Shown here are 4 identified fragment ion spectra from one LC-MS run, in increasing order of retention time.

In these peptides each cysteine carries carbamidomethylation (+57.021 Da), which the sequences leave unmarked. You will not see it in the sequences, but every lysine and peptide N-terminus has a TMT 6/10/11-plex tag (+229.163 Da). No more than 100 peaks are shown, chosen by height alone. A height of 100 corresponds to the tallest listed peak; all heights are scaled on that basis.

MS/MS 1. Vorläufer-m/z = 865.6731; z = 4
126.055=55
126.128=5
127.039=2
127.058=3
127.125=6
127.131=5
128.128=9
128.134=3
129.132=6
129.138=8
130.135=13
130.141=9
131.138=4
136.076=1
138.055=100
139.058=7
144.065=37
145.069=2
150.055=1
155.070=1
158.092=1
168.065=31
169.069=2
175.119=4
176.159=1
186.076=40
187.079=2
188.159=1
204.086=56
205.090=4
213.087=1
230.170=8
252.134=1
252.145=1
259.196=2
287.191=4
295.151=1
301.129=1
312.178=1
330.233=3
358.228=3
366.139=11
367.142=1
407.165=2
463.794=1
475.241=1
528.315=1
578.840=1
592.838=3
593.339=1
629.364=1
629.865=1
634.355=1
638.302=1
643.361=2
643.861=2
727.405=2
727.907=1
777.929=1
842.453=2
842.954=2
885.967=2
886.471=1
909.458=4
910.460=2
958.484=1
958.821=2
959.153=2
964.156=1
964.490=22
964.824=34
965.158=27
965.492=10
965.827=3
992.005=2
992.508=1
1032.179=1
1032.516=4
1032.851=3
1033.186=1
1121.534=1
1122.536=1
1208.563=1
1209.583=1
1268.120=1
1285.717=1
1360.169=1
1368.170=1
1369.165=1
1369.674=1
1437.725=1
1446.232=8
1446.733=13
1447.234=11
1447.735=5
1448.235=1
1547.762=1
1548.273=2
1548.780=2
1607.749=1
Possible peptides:
  GAPNKEETPATESPDTGLYYHR plus O-linked sugar of composition HexNAc2Hex1 (+568.212 Da), site not determined: 90%
Marked peaks:
126.13,reporter ion
127.13,reporter ion
127.13,reporter ion
128.13,reporter ion
128.13,reporter ion
129.13,reporter ion
129.14,reporter ion
130.14,reporter ion
130.14,reporter ion
131.14,reporter ion
136.08,immonium Y
138.06,oxonium HexNAc fragment
139.06,oxonium HexNAc fragment iso1
144.07,oxonium HexNAc fragment
145.07,oxonium HexNAc fragment iso1
158.09,y_1-NH3+
168.07,oxonium HexNAc-2H2O
169.07,oxonium HexNAc-2H2O iso1
175.12,y_1+
186.08,oxonium HexNAc-H2O
187.08,oxonium HexNAc-H2O iso1
204.09,oxonium HexNAc
205.09,oxonium HexNAc iso1
213.09,int PD
230.17,tag ion
259.20,a_1+
287.19,b_1+
301.13,int YH
312.18,y_2+
330.23,a_2+
358.23,b_2+
366.14,oxonium HexHexNAc
367.14,oxonium HexHexNAc iso1
475.24,y_3+
528.32,b_6++
592.84,b_7++
593.34,b_7++ iso1
634.36,b_8-H2O++
643.36,b_8++
643.86,b_8++ iso1
727.41,b_10++
727.91,b_10++ iso1
842.45,b_12++
842.95,b_12++ iso1
885.97,b_13++
886.47,b_13++ iso1
909.46,y_7+
910.46,y_7+ iso1
964.49,Y0+++
964.82,Y0+++ iso1
965.16,Y0+++ iso2
965.49,Y0+++ iso3
992.01,b_15++
992.51,b_15++ iso1
1032.18,Y1+++
1032.52,Y1+++ iso1
1032.85,Y1+++ iso2
1033.19,Y1+++ iso3
1121.53,y_9+
1122.54,y_9+ iso1
1446.23,Y0++
1446.73,Y0++ iso1
1447.23,Y0++ iso2
1447.74,Y0++ iso3
1547.76,Y1++
1548.27,Y1++ iso1
1548.78,Y1++ iso2

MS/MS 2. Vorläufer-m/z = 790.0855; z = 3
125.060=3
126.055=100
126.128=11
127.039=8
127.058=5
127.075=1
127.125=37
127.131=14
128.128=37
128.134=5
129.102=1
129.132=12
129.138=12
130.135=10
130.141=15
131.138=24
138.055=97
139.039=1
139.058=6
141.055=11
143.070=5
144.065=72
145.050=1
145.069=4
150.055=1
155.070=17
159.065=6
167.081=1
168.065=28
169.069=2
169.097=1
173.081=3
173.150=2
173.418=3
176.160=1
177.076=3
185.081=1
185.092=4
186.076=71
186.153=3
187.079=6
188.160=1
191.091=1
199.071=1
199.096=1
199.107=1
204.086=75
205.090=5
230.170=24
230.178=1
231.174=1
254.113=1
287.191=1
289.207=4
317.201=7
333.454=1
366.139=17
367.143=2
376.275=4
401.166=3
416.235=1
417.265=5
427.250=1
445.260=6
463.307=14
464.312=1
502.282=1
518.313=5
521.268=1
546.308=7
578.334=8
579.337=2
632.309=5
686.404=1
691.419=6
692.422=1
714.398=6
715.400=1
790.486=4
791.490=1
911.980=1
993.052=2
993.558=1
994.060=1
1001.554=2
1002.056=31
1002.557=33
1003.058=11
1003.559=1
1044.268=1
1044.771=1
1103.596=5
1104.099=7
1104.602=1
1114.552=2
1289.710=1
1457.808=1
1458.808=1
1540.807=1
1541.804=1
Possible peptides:
  SQTPAPSSEVVLDSK plus O-linked sugar of composition HexNAc1Hex1 (+365.132 Da), site not determined: 90%
Marked peaks:
126.13,reporter ion
127.13,reporter ion
127.13,reporter ion
128.13,reporter ion
128.13,reporter ion
129.13,reporter ion
129.14,reporter ion
130.14,reporter ion
130.14,reporter ion
131.14,reporter ion
138.06,oxonium HexNAc fragment
139.06,oxonium HexNAc fragment iso1
144.07,oxonium HexNAc fragment
145.07,oxonium HexNAc fragment iso1
167.08,int PS-H2O
168.07,oxonium HexNAc-2H2O
169.07,oxonium HexNAc-2H2O iso1
169.10,int PA
185.09,int PS
186.08,oxonium HexNAc-H2O
187.08,oxonium HexNAc-H2O iso1
199.11,int TP
204.09,oxonium HexNAc
205.09,oxonium HexNAc iso1
230.17,tag ion
231.17,tag ion iso1
289.21,a_1+
317.20,b_1+
366.14,oxonium HexHexNAc
367.14,oxonium HexHexNAc iso1
376.28,y_1+
401.17,int PSSE
417.27,a_2+
427.25,b_2-H2O+
445.26,b_2+
463.31,y_2+
464.31,y_2+ iso1
518.31,a_3+
546.31,b_3+
578.33,y_3+
579.34,y_3+ iso1
686.40,a_5+
691.42,y_4+
692.42,y_4+ iso1
714.40,b_5+
715.40,b_5+ iso1
1002.06,Y0++
1002.56,Y0++ iso1
1003.06,Y0++ iso2
1003.56,Y0++ iso3
1103.60,Y1++
1104.10,Y1++ iso1
1104.60,Y1++ iso2
1114.55,b_9+
1289.71,y_10+
1457.81,y_12+
1458.81,y_12+ iso1
1540.81,b_13+
1541.80,b_13+ iso1

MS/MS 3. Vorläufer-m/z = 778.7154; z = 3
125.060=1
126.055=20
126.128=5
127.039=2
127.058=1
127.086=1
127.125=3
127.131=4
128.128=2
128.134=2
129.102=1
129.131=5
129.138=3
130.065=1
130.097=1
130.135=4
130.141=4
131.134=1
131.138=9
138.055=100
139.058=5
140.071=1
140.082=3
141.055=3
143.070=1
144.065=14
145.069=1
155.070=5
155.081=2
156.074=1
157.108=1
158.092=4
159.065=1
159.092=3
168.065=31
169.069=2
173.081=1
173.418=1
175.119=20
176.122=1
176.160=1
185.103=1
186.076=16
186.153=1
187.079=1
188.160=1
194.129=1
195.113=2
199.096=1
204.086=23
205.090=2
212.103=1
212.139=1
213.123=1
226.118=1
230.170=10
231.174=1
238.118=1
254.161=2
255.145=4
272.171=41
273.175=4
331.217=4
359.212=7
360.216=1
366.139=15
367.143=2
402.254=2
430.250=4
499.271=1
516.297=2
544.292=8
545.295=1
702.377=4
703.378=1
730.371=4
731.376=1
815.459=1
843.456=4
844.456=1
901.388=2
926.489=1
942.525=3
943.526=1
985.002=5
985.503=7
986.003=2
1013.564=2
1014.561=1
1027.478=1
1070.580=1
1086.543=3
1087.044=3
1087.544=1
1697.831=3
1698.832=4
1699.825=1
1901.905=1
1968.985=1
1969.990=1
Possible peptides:
  EANWLVAGPGAET(+365.13)GDPR: 90%
Error: +0.8 ppm; Explained intensity: 89%; Protein's organism: Homo sapiens; Stretches of unproven order: P9-D15
Marked peaks:
126.13,reporter ion
127.09,int GP-CO
127.13,reporter ion
127.13,reporter ion
128.13,reporter ion
128.13,reporter ion
129.13,reporter ion
129.14,reporter ion
130.14,reporter ion
130.14,reporter ion
131.13,reporter ion
131.14,reporter ion
138.06,oxonium HexNAc fragment
139.06,oxonium HexNAc fragment iso1
144.07,oxonium HexNAc fragment
145.07,oxonium HexNAc fragment iso1
155.08,int GP
157.11,y_1-H2O+
158.09,y_1-NH3+
159.09,immonium W
168.07,oxonium HexNAc-2H2O
169.07,oxonium HexNAc-2H2O iso1
175.12,y_1+
176.12,y_1+ iso1
186.08,oxonium HexNAc-H2O
187.08,oxonium HexNAc-H2O iso1
204.09,oxonium HexNAc
205.09,oxonium HexNAc iso1
212.10,int GPG
226.12,int AGP
230.17,tag ion
231.17,tag ion iso1
254.16,y_2-H2O+
255.15,y_2-NH3+
272.17,y_2+
273.18,y_2+ iso1
331.22,a_1+
359.21,b_1+
360.22,b_1+ iso1
366.14,oxonium HexHexNAc
367.14,oxonium HexHexNAc iso1
402.25,a_2+
430.25,b_2+
516.30,a_3+
544.29,b_3+
545.30,b_3+ iso1
702.38,a_4+
703.38,a_4+ iso1
730.37,b_4+
731.38,b_4+ iso1
815.46,a_5+
843.46,b_5+
844.46,b_5+ iso1
942.53,b_6+
943.53,b_6+ iso1
985.00,Y0++
985.50,Y0++ iso1
986.00,Y0++ iso2
1013.56,b_7+
1014.56,b_7+ iso1
1070.58,b_8+
1086.54,Y1++
1087.04,Y1++ iso1
1087.54,Y1++ iso2
1697.83,b_15+
1698.83,b_15+ iso1
1699.83,b_15+ iso2

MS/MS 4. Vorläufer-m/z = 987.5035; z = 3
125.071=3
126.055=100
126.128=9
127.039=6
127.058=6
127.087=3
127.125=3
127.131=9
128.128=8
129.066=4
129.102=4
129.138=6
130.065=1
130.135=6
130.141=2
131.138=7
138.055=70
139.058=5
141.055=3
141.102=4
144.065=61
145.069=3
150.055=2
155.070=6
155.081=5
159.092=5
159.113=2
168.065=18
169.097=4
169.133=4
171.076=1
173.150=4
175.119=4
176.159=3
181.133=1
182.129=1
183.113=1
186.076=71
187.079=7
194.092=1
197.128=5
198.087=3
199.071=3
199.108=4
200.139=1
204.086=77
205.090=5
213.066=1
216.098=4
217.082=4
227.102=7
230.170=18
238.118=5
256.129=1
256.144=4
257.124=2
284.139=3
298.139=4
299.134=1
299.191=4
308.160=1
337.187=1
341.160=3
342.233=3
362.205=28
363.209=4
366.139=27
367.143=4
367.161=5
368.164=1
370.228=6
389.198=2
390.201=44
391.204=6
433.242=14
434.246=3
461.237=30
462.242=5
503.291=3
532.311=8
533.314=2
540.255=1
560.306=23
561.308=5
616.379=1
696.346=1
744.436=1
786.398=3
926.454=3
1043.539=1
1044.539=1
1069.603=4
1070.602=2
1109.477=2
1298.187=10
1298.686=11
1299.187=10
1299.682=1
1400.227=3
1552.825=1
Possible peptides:
  CAVPEASVPASVEPVEQLGSALR with O-linked sugar of composition HexNAc1Hex1 (+365.132 Da); the site is not settled: 90%
Marked peaks:
126.13,reporter ion
127.13,reporter ion
127.13,reporter ion
128.13,reporter ion
129.14,reporter ion
130.14,reporter ion
130.14,reporter ion
131.14,reporter ion
138.06,oxonium HexNAc fragment
139.06,oxonium HexNAc fragment iso1
141.10,int PA-CO
144.07,oxonium HexNAc fragment
145.07,oxonium HexNAc fragment iso1
168.07,oxonium HexNAc-2H2O
169.10,int PA
169.13,int VP-CO
175.12,y_1+
186.08,oxonium HexNAc-H2O
187.08,oxonium HexNAc-H2O iso1
197.13,int VP
198.09,int GSA-H2O
199.11,int PE-CO
204.09,oxonium HexNAc
205.09,oxonium HexNAc iso1
216.10,int GSA
227.10,int PE
230.17,tag ion
238.12,int PAS-H2O
256.13,int PAS
298.14,int PEA
362.21,a_1+
363.21,a_1+ iso1
366.14,oxonium HexHexNAc
367.14,oxonium HexHexNAc iso1
390.20,b_1+
391.20,b_1+ iso1
433.24,a_2+
434.25,a_2+ iso1
461.24,b_2+
462.24,b_2+ iso1
503.29,y_5+
532.31,a_3+
533.31,a_3+ iso1
560.31,b_3+
561.31,b_3+ iso1
616.38,y_6+
744.44,y_7+
786.40,b_5+
926.45,b_7-H2O+
1043.54,b_8+
1044.54,b_8+ iso1
1069.60,y_10+
1070.60,y_10+ iso1
1298.19,Y0++
1298.69,Y0++ iso1
1299.19,Y0++ iso2
1299.68,Y0++ iso3
1552.83,y_15+

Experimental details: Organism(s): Homo sapiens. The sample: run type: fraction series; strain: HaCaT; material: keratinocyte cell line; extract: Jacalin lectin enriched desialylated O-glycopeptides; method: TMT10plex, Orbitrap Fusion, HCD/ETD; mixed conditions: wild type, GALNT1 knockout, GALNT2 knockout, GALNT3 knockout (three clones each); fraction: high pH fraction 3. Protease for the digest: trypsin.